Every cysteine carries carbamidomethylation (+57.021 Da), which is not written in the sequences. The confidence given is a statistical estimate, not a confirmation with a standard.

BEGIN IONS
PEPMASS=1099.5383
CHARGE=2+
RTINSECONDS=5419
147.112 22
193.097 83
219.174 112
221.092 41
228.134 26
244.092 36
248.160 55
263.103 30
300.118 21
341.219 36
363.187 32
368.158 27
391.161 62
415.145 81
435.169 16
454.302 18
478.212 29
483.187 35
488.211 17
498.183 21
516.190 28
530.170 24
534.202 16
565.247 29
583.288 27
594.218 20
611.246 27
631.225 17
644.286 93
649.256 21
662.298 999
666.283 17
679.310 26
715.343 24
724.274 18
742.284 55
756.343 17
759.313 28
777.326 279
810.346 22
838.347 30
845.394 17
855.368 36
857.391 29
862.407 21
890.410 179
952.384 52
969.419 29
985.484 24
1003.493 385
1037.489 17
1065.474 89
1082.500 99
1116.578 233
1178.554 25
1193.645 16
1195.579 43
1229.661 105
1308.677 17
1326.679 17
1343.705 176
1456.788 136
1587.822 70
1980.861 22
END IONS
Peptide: GYFDQMLNLILLDPSDDTK, probability 99%
Modified residues: none
Elemental formula: C98H152N22O33S
Backbone bonds with an ion: 17 of 18
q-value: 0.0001
Protein's organism: Homo sapiens
Residues the ladder does not order: G1-Y2
Ions assigned: y1 147.112, a2 193.097, b2 221.092, int. LN 228.134, int. DQ 244.092, y2 248.160, int. FD 263.103, int. DPS 300.118, int. LNL 341.219, y3 363.187, b3 368.158, int. FDQ 391.161, int. DPSD 415.145, int. LNLI 454.302, y4 478.212, b4 483.187, int. PSDDT 516.190, y5 565.247, b5-NH3 594.218, b5 611.246, y6-H2O 644.286, y6 662.298, b6-H2O 724.274, b6 742.284, y7-H2O 759.313, y7 777.326, b7-NH3 838.347, b7 855.368, y8 890.410, b8-NH3 952.384, b8 969.419, y9-H2O 985.484, y9 1003.493, b9-NH3 1065.474, b9 1082.500, y10 1116.578, b10-NH3 1178.554, b10 1195.579, y11 1229.661, y12-NH3 1326.679, y12 1343.705, y13 1456.788, y14 1587.822

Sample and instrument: The sample material stems from Homo sapiens. Proteolysis: trypsin.